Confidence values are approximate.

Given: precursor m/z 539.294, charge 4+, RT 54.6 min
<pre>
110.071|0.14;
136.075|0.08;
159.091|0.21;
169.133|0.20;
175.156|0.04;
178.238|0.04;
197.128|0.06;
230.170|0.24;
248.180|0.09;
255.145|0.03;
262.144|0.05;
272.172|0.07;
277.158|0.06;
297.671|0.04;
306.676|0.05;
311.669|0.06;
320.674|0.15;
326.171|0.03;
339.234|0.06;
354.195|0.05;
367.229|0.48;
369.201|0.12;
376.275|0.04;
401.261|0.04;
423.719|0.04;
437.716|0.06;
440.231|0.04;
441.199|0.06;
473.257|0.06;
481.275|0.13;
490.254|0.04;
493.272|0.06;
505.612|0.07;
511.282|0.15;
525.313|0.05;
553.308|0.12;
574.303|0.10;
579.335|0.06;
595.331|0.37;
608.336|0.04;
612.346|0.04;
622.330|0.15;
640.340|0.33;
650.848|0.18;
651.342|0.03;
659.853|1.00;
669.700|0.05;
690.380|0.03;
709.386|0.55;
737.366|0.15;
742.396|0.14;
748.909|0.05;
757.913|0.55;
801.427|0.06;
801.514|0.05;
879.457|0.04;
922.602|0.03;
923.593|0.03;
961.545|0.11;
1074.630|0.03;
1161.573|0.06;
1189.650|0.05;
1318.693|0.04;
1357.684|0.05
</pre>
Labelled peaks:
272.172 → y2
801.514 → y5
401.261 → y5²⁺
961.545 → y6
481.275 → y6²⁺
1074.630 → y7
1189.650 → y8
595.331 → y8²⁺
1318.693 → y9
659.853 → y9²⁺
709.386 → y10²⁺
473.257 → y10³⁺
757.913 → y11²⁺
505.612 → y11³⁺
801.427 → y12²⁺
367.229 → b1
553.308 → b2
277.158 → b2²⁺
640.340 → b3
320.674 → b3²⁺
369.201 → b4²⁺
255.145 → y2-NH3
650.848 → y9-H2O²⁺
651.342 → y9-NH3²⁺
748.909 → y11-H2O²⁺
622.330 → b3-H2O
311.669 → b3-H2O²⁺
339.234 → a1
525.313 → a2
612.346 → a3
169.133 → int. PV-CO
197.128 → int. PV
326.171 → int. PVE
441.199 → int. PVED
690.380 → int. C(cam)TAK(tmt)
110.071 → imm(H)
159.091 → imm(W)
230.170 → whole tag
Possible sequences:
- (tmt)-HWSPVEDIC(cam)TAK(tmt)PR	very strong, 99%
Modified residues: a TMT 6/10/11-plex tag on the N-terminus, carbamidomethylation on C9 and a TMT 6/10/11-plex tag on K12
Elemental formula: C90[13C]8H154N24[15N]2O26S
Cleavages seen: 10 of 13
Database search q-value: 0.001
Organism: Felis catus
Measured neutral mass: 2153.147 Da
Peptide ends: one end was not made by the enzyme
Residues the ladder does not order: T10-K12, P13-R14

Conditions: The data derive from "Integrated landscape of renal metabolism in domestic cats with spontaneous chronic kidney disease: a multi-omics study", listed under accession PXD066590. Sample source (organism): Felis catus. Sample conditions: material: kidney medulla. Digestion of the proteins employed trypsin. The data come from Orbitrap Fusion Lumos.